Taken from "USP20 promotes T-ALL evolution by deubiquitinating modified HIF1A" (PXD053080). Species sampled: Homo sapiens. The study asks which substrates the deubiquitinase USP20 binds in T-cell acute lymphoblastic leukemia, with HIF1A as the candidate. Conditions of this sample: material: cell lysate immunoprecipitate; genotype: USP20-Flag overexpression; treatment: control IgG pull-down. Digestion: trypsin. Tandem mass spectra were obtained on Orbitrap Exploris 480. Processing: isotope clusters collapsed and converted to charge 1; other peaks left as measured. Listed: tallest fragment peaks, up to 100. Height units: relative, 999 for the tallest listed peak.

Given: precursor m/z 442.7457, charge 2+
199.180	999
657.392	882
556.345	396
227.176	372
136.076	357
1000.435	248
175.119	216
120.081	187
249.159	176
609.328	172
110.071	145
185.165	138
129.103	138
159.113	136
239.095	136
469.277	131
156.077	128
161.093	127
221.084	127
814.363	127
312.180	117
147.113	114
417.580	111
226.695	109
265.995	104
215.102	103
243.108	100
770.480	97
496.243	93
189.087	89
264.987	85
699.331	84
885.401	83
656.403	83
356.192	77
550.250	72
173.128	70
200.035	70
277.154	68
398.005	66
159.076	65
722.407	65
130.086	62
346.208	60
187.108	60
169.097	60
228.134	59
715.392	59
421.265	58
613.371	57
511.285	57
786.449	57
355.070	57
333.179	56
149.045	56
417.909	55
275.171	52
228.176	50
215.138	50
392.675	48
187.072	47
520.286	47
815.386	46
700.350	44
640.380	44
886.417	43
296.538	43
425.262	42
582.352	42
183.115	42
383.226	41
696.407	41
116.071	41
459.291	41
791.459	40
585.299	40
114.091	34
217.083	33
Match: TSNLLLSH (prob. 0.90)
Formula: C38H65N11O13 | Theoretical neutral mass: 883.4763 Da | Precursor error: +0.6 ppm | Backbone bonds with an ion: 5 of 7 | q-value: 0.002 | Measured neutral mass: 883.477 Da | Residues whose order the peaks leave open: T1-S2, N3-L4
Labelled peaks:
* 110.071 = Imm-H
* 156.077 = y1
* 161.093 = a2
* 189.087 = b2
* 243.108 = y2
* 356.192 = y3
* 469.277 = y4
* 511.285 = b5-H2O
* 696.407 = y6